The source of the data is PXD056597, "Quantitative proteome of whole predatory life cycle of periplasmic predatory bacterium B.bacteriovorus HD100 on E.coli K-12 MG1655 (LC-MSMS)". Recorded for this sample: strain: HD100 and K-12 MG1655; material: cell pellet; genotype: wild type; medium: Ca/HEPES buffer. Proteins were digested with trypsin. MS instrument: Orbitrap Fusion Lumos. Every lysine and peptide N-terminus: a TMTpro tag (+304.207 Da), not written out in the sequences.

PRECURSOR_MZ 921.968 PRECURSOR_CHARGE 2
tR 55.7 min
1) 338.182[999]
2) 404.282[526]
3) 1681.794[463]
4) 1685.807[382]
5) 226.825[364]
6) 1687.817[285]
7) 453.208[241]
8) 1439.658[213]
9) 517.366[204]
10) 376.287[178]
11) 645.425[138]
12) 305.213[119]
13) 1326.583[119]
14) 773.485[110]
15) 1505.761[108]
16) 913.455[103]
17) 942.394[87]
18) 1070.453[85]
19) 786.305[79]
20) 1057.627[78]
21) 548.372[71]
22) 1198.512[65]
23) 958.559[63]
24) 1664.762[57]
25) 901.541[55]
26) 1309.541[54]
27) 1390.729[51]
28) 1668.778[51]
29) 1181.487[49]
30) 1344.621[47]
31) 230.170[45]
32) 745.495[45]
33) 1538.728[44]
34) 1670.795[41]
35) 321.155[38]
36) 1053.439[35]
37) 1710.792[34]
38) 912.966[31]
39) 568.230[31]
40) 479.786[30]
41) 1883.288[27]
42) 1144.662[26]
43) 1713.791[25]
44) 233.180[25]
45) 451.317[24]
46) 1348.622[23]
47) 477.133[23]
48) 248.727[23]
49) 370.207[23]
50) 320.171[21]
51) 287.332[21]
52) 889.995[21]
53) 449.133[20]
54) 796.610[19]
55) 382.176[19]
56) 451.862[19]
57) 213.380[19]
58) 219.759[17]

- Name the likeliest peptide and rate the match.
  VIQQQGVSMDDYR
Match probability: 0.99

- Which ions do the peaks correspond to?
  y2	338.182
y3	453.208
y4	568.230
y6	786.305
y8	942.394
y9	1070.453
y10	1198.512
y11	1326.583
y12	1439.658
b1	404.282
b2	517.366
b3	645.425
b4	773.485
b5	901.541
b6	958.559
b7	1057.627
b8	1144.662
b10	1390.729
b11	1505.761
y2-H2O	320.171
y2-NH3	321.155
y9-NH3	1053.439
y10-NH3	1181.487
y11-NH3	1309.541
a1	376.287
prec-H2O²⁺	912.966
prec-NH3²⁺	913.455
internal IQQ	370.207
internal SMDD	449.133
whole tag	305.213

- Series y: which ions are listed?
  y2, y3, y4, y6, y8, y9, y10, y11 and y12.

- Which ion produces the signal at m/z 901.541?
  At m/z 901.541 the ion is b5, which denotes the first 5 residues (VIQQQ), charge 1+.